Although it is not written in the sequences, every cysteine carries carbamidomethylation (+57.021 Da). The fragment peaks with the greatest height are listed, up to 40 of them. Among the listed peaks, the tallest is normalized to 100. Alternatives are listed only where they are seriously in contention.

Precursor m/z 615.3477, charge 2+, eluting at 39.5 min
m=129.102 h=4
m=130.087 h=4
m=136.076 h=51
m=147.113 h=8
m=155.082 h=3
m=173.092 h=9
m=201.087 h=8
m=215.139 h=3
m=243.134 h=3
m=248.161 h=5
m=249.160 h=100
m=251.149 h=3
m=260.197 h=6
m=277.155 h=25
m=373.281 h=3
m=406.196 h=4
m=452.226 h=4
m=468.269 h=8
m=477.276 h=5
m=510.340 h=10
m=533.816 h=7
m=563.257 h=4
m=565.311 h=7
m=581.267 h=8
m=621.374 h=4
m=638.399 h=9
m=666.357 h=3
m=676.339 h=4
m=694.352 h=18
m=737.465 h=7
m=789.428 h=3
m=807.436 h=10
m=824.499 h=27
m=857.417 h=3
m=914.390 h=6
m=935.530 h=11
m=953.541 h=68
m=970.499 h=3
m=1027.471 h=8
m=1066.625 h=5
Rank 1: YIESVQHILK
Posterior probability: 0.99
Modified residues: none; Chemical formula: C57H92N14O16; Theoretical neutral mass: 1228.6816 Da; Mass error: -0.6 ppm; Cleavages seen: 9 of 9; Source protein: Mitochondrial genome maintenance exonuclease 1 (MGME1, Q9BQP7); Protein's organism: Homo sapiens; Observed mass: 1228.681 Da
Fragment ions: 147.113 y1, 260.197 y2, 373.281 y3, 510.340 y4, 638.399 y5, 737.465 y6, 824.499 y7, 953.541 y8, 477.276 y8^2, 1066.625 y9, 533.816 y9^2, 277.155 b2, 406.196 b3, 857.417 b7, 970.499 b8, 129.102 y1-H2O, 130.087 y1-NH3, 621.374 y5-NH3, 935.530 y8-H2O, 468.269 y8-H2O^2, 249.160 a2, 215.139 int IE-CO, 243.134 int IE, 251.149 int HI, 452.226 int SVQH, 136.076 immonium Y

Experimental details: Sample: Homo sapiens. Fragment ions were generated by HCD.